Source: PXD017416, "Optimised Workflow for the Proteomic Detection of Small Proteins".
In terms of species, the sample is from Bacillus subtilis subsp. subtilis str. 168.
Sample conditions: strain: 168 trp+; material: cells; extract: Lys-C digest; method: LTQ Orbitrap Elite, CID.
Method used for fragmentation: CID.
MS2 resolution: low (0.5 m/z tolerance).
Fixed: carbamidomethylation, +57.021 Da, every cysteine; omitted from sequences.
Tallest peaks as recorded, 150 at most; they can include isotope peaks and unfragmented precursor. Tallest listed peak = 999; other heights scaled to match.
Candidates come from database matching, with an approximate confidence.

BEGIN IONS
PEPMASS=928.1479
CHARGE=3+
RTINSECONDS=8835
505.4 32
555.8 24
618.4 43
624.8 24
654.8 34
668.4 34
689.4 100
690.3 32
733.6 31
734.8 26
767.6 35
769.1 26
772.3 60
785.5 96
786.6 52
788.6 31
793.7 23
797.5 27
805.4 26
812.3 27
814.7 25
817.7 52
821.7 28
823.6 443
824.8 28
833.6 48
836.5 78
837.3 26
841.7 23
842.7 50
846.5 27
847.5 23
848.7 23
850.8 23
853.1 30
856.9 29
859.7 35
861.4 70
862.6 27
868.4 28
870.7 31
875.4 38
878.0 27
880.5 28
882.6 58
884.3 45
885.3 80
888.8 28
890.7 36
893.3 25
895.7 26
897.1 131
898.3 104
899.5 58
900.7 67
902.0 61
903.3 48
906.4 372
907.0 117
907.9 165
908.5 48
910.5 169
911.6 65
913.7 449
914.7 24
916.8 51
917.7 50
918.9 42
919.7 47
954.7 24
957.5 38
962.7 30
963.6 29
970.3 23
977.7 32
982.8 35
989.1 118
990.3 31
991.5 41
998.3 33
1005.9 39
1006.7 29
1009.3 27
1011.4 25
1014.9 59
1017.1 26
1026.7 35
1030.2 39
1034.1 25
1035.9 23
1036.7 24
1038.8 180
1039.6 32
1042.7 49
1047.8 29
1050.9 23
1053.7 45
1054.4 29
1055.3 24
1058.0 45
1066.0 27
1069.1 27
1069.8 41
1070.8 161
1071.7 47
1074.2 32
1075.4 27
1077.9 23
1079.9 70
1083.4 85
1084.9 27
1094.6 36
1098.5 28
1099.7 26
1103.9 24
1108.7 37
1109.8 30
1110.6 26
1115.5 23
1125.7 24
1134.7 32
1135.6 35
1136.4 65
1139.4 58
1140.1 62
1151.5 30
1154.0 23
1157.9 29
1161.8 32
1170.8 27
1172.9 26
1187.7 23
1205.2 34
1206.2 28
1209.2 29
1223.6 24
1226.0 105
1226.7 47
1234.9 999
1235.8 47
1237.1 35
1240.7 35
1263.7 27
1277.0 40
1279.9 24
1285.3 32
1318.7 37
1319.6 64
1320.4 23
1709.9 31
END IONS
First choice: [Carbamyl]-TGLPTELDLQEPERVADSVALMNLK
Confidence: favoured, 65%
Alternatives: none close
Measured neutral mass: 2781.422 Da
Peak annotations:
| m/z | ion |
|---|---|
| 618.4 | y5 |
| 689.4 | y6 |
| 690.3 | y6+i |
| 785.5 | y21-H2O(3+) or y21-NH3(3+) |
| 823.6 | y22(3+) |
| 875.4 | y8 |
| 897.1 | b16(2+) |
| 989.1 | b18-H2O(2+) |
| 1038.8 | b19-H2O(2+) |
| 1070.8 | y19(2+) |
| 1083.4 | b20(2+) |
| 1226.0 | y22-H2O(2+) or y22-NH3(2+) |
| 1234.9 | y22(2+) |
| 1240.7 | b11 |